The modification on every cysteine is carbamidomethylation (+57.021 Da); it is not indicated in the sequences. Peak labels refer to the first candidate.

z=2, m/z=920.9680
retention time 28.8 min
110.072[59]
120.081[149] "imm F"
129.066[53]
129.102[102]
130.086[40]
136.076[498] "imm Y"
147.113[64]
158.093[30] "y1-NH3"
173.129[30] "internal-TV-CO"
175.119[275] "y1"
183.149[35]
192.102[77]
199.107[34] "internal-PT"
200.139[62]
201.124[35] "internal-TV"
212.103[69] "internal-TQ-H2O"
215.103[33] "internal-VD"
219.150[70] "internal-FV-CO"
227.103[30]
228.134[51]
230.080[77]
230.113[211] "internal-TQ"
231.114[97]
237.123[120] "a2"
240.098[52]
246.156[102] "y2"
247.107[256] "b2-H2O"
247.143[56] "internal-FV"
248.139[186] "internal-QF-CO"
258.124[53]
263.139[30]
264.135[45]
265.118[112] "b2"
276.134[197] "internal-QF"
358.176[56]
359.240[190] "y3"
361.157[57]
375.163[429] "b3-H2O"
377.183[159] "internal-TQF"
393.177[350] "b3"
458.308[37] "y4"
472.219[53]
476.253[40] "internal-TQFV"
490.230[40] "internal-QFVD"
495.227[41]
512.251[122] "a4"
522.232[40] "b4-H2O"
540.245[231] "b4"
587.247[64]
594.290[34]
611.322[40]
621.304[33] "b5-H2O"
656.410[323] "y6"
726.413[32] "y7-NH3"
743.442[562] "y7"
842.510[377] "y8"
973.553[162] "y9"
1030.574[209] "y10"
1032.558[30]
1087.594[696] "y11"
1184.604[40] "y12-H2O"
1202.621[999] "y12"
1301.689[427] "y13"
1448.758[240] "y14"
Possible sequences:
1) YTQFVDGGMVSPTVLAR (99%)
PTMs: none
Elemental formula: C82H129N21O25S
Calculated monoisotopic mass: 1839.9189 Da
Cleavages seen: 14 of 16
Measured neutral mass: 1839.921 Da
Order not fixed by the main ion series: Y1-T2, P12-T13

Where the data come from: Proteolysis: trypsin. Acquisition instrument: Q Exactive.